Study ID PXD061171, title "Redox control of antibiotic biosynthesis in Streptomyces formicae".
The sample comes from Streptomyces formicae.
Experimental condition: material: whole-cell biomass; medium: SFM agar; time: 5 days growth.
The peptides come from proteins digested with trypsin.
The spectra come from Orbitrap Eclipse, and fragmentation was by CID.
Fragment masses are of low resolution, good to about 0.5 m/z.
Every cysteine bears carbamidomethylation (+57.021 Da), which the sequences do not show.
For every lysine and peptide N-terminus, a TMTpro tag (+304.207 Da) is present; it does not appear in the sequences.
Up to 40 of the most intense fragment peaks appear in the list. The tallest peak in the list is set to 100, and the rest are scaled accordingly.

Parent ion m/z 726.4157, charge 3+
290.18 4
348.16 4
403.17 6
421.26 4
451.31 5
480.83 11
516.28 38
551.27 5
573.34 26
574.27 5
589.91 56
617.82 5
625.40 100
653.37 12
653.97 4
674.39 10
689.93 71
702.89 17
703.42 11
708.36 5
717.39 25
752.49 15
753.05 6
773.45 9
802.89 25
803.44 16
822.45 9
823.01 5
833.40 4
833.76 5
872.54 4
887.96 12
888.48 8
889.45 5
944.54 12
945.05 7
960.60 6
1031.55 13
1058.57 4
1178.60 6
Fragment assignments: 290.18: y2+, 403.17: y3+, 516.28: y4+, 573.34: y5+, 674.39: y6+, 773.45: y7+, 872.54: y8+, 1058.57: y10+, 703.42: b4+, 617.82: b9++, 653.37: b10++, 702.89: b11++, 752.49: b12++, 802.89: b13++, 887.96: b15++, 944.54: b16++, 822.45: b14-H2O++, 574.27: y5+ M+1
Matches:
* ITALSESIDAVVTGILDR [high, 99%]
Molecular formula: C89[13C]7H166N22[15N]2O32 | Share of listed intensity explained: 38% | Backbone bonds with an ion: 10 of 17 | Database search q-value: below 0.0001 | Protein: Putative cytochrome P450 hydroxylase (KY5_8070c, A0A291QNC6) | Residues: 111-128 | Taxon: Streptomyces formicae | Residues the ladder does not order: I1-L4, S5-I8, D17-R18